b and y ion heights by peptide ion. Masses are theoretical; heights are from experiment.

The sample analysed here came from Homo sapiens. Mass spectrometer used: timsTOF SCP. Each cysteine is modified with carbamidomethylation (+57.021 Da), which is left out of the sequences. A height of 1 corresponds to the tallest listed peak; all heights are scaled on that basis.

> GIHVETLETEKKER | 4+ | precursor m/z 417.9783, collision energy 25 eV
280.679 / 0.57 "y4++"
304.162 / 0.57 "y2+"
308.172 / 1.00 "b3+"
345.201 / 0.57 "y5++"
395.725 / 0.40 "y6++"
407.240 / 0.58 "b4+"
432.257 / 0.95 "y3+"
460.246 / 0.57 "y7++"
516.788 / 0.36 "y8++"
536.283 / 0.34 "b5+"
560.352 / 0.51 "y4+"
567.312 / 0.31 "y9++"
619.325 / 0.89 "b11++"
637.330 / 0.38 "b6+"
689.394 / 0.54 "y5+"
790.442 / 0.23 "y6+"
919.484 / 0.15 "y7+"

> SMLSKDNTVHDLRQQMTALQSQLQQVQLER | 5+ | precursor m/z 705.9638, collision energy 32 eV
304.162 / 0.36 "y2+"
417.246 / 0.29 "y3+"
419.196 / 0.38 "b4+"
507.291 / 0.31 "y8++"
545.304 / 0.56 "y4+"
614.785 / 0.34 "b11++"
644.373 / 0.67 "y5+"
662.318 / 0.40 "b6+"
671.327 / 0.25 "b12++"
772.431 / 1.00 "y6+"
877.436 / 0.11 "b15++"
900.490 / 0.50 "y7+"
942.956 / 0.29 "b16++"
1013.574 / 0.21 "y8+"
1028.999 / 0.31 "b18++"
1093.079 / 0.25 "y18++"
1113.536 / 0.27 "b10+"

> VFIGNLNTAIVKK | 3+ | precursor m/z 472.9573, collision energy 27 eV
247.144 / 0.46 "b2+"
275.208 / 0.46 "y2+"
374.276 / 0.26 "y3+"
417.250 / 0.35 "b4+"
487.360 / 0.74 "y4+"
500.811 / 0.50 "y9++"
529.322 / 0.59 "y10++"
558.397 / 0.31 "y5+"
585.864 / 1.00 "y11++"
659.445 / 0.31 "y6+"
758.420 / 0.13 "b7+"
773.488 / 0.36 "y7+"
886.572 / 0.14 "y8+"
1000.615 / 0.27 "y9+"
1057.636 / 0.34 "y10+"

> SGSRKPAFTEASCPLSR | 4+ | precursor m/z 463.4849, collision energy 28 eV
236.648 / 0.60 "y4++"
262.151 / 0.20 "y2+"
375.235 / 0.30 "y3+"
388.194 / 0.27 "b4+"
416.227 / 0.48 "b8++"
466.751 / 0.38 "b9++"
472.288 / 1.00 "y4+"
516.289 / 0.26 "b5+"
531.272 / 0.35 "b10++"
566.791 / 0.24 "b11++"
610.307 / 0.44 "b12++"
613.342 / 0.22 "b6+"
632.318 / 0.20 "y5+"
684.379 / 0.19 "b7+"
719.350 / 0.06 "y6+"
790.388 / 0.14 "y7+"
831.447 / 0.09 "b8+"
932.495 / 0.12 "b9+"

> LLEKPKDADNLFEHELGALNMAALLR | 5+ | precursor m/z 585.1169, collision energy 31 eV
227.175 / 0.26 "b2+"
272.184 / 0.13 "y5++"
288.203 / 0.19 "y2+"
356.218 / 0.25 "b3+"
401.287 / 0.51 "y3+"
472.324 / 1.00 "y4+"
484.313 / 0.05 "b4+"
543.361 / 0.39 "y5+"
571.839 / 0.34 "y11++"
674.402 / 0.22 "y6+"
692.877 / 0.35 "b12++"
709.461 / 0.15 "b6+"
769.411 / 0.34 "y14++"
788.445 / 0.36 "y7+"
824.488 / 0.19 "b7+"
890.449 / 0.36 "b15++"
899.488 / 0.08 "y16++"
975.502 / 0.05 "b17++"
1010.552 / 0.36 "b9+"
1011.021 / 0.23 "b18++"
1067.563 / 0.12 "b19++"
1124.584 / 0.05 "b20++"
1124.595 / 0.20 "b10+"

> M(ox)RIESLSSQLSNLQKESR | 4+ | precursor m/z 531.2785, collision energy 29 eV
262.151 / 0.29 "y2+"
304.144 / 0.27 "b2+"
317.155 / 0.29 "b5++"
380.719 / 0.44 "y6++"
391.194 / 0.66 "y3+"
417.213 / 0.23 "b7++"
417.228 / 0.22 "b3+"
437.741 / 0.30 "y7++"
481.257 / 0.28 "y8++"
519.289 / 0.66 "y4+"
537.799 / 0.33 "y9++"
546.270 / 0.20 "b4+"
581.300 / 0.10 "b10++"
601.828 / 0.37 "y10++"
633.302 / 1.00 "b5+"
645.344 / 0.29 "y11++"
647.347 / 0.49 "y5+"
688.860 / 0.55 "y12++"
746.387 / 0.24 "b6+"
760.431 / 0.12 "y6+"
833.419 / 0.35 "b7+"
874.474 / 0.35 "y7+"
961.506 / 0.20 "y8+"
1074.590 / 0.34 "y9+"

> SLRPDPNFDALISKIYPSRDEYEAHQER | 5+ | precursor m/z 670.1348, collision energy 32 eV
320.662 / 0.40 "y5++"
357.224 / 0.72 "b3+"
390.704 / 0.43 "b7++"
432.220 / 0.35 "y3+"
454.277 / 0.30 "b4+"
464.238 / 0.63 "b8++"
521.751 / 0.50 "b9++"
557.270 / 0.68 "b10++"
569.304 / 1.00 "b5+"
613.812 / 0.36 "b11++"
640.316 / 0.47 "y5+"
666.357 / 0.40 "b6+"
758.842 / 0.43 "y12++"
780.400 / 0.52 "b7+"
834.459 / 0.54 "b15++"
840.374 / 0.58 "y13++"
896.916 / 0.66 "y14++"
927.468 / 0.38 "b8+"
932.422 / 0.59 "y7+"
964.517 / 0.34 "b17++"
1004.480 / 0.35 "y16++"
1042.495 / 0.53 "b9+"
1113.532 / 0.21 "b10+"

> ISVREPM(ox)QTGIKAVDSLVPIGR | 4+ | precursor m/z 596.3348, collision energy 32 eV
221.642 / 0.22 "y4++"
341.698 / 0.19 "b6++"
345.224 / 0.07 "y3+"
442.277 / 1.00 "y4+"
456.293 / 0.17 "b4+"
529.769 / 0.14 "b9++"
541.346 / 0.34 "y5+"
558.279 / 0.10 "b10++"
577.848 / 0.25 "y11++"
585.336 / 0.16 "b5+"
614.821 / 0.23 "b11++"
634.390 / 0.13 "y12++"
654.430 / 0.14 "y6+"
662.901 / 0.23 "y13++"
682.388 / 0.06 "b6+"
713.425 / 0.10 "y14++"
714.387 / 0.29 "b13++"
741.462 / 0.07 "y7+"
777.454 / 0.14 "y15++"
829.424 / 0.16 "b7+"
856.489 / 0.10 "y8+"
864.951 / 0.13 "b16++"
921.493 / 0.17 "b17++"
1026.594 / 0.03 "y10+"
1104.606 / 0.10 "b21++"

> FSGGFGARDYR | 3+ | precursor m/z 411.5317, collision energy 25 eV
338.182 / 0.55 "y2+"
340.677 / 0.23 "y5++"
349.151 / 0.17 "b4+"
369.188 / 0.14 "y6++"
442.722 / 0.21 "y7++"
453.209 / 0.10 "y3+"
471.233 / 0.20 "y8++"
499.744 / 1.00 "y9++"
543.260 / 0.48 "y10++"
884.437 / 0.15 "y7+"

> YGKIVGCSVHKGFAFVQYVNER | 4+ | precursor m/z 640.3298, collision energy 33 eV
340.672 / 0.46 "y5++"
349.187 / 0.49 "b3+"
418.204 / 0.43 "y3+"
433.215 / 0.40 "b8++"
462.271 / 0.48 "b4+"
517.273 / 1.00 "y4+"
561.340 / 0.29 "b5+"
615.327 / 0.28 "b11++"
618.361 / 0.25 "b6+"
643.837 / 0.67 "b12++"
680.336 / 0.93 "y5+"
717.372 / 0.35 "b13++"
752.890 / 0.29 "b14++"
808.395 / 0.35 "y6+"
826.424 / 0.30 "b15++"
847.444 / 0.27 "y14++"
875.958 / 0.23 "b16++"
890.960 / 0.18 "y15++"
907.463 / 0.25 "y7+"
999.486 / 0.19 "y17++"

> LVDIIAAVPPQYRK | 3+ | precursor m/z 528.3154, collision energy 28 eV
328.187 / 0.77 "b3+"
394.724 / 1.00 "y6++"
441.271 / 0.10 "b4+"
466.277 / 0.61 "y3+"
515.296 / 0.39 "y9++"
594.336 / 0.34 "y4+"
685.893 / 0.36 "y12++"
691.389 / 0.53 "y5+"
735.427 / 0.16 "y13++"
788.441 / 0.26 "y6+"
887.510 / 0.31 "y7+"
958.547 / 0.35 "y8+"
1029.584 / 0.46 "y9+"